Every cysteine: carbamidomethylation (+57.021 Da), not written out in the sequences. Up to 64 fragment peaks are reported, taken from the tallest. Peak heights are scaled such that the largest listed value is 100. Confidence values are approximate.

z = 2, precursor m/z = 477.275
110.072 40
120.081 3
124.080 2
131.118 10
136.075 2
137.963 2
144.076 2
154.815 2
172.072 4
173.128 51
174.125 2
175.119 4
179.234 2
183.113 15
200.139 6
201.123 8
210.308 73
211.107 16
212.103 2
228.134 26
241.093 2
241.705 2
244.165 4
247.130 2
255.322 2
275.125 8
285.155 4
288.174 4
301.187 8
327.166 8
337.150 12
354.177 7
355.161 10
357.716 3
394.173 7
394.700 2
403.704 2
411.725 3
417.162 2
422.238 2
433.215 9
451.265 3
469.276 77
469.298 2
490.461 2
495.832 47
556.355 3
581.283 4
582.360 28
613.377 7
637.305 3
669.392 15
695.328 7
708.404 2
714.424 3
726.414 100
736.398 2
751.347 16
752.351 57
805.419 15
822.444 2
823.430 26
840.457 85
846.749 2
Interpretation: INGSIPAGPK (99%)
Matched intensity: 57% | Protein match: NAD-dependent protein deacylase sirtuin-6 (SIRT6, Q8N6T7) | Location: 307-316 | Precursor neutral mass: 952.535 Da | Residues whose order the peaks leave open: P6-A7, P9-K10
Peak assignments:
- 144.076: int(NG-CO)
- 172.072: int(NG)
- 173.128: int(SI-CO)
- 183.113: int(SI-H2O)
- 200.139: a2
- 201.123: int(SI)
- 211.107: b2-NH3
- 228.134: b2
- 244.165: y2
- 285.155: b3
- 301.187: y3
- 354.177: b4-H2O
- 355.161: b4-NH3
- 411.725: y9-H2O^2
- 469.276: y5
- 582.360: y6
- 669.392: y7
- 708.404: y8-H2O
- 726.414: y8
- 822.444: y9-H2O
- 823.430: y9-NH3
- 840.457: y9

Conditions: Species: Homo sapiens. Sample details: strain: U2OS; material: cells; extract: SUMO-modified peptides enriched; method: Q Exactive HF, fractionated; fraction: fraction 4. enzyme=trypsin. Peptides were fragmented with HCD.